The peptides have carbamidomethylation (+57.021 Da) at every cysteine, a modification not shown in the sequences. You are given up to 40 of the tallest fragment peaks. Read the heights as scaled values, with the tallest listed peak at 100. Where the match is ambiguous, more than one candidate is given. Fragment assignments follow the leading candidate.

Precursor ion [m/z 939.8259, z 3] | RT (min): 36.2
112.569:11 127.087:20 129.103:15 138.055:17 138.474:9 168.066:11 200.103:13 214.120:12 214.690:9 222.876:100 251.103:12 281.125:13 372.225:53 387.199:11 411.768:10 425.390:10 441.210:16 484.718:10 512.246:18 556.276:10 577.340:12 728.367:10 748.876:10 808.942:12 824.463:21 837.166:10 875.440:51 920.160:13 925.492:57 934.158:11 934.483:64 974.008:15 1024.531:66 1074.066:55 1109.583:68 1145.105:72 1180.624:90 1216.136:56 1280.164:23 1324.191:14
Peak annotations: y23++ at 1180.624, y22++ at 1145.105, y21++ at 1109.583, y19++ at 1024.531, y24++ at 1216.136, y20++ at 1074.066, y3+ at 372.225, y26++ at 1280.164, y7+ at 824.463, b6-NH3+ at 512.246, b5-NH3+ at 441.210, y1-H2O+ at 129.103, y18++ at 974.008, internal AQ at 200.103, internal AAA at 214.120, b4+ at 387.199, parent-NH3+++ at 934.158
ID: K(+43.01)SGAAAAAVTTETAQHAQGAKPQVQPQK
Estimated probability: 0.70
Other possibilities: (+43.01)-KSGAAAAAVTTETAQHAQGAKPQVQPQK - 0.20
These differ only in where the modification sits.
Protein match: Ferrochelatase, mitochondrial (FECH, P22830) | Residues: 37-64 | Protein's organism: Homo sapiens

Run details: Organism of origin: Homo sapiens. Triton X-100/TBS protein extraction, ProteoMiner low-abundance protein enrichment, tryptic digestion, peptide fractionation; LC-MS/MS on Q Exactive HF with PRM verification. Sample details: material: bladder tissue; method: LC-MS/MS, Q Exactive HF. Acquired with HCD fragmentation.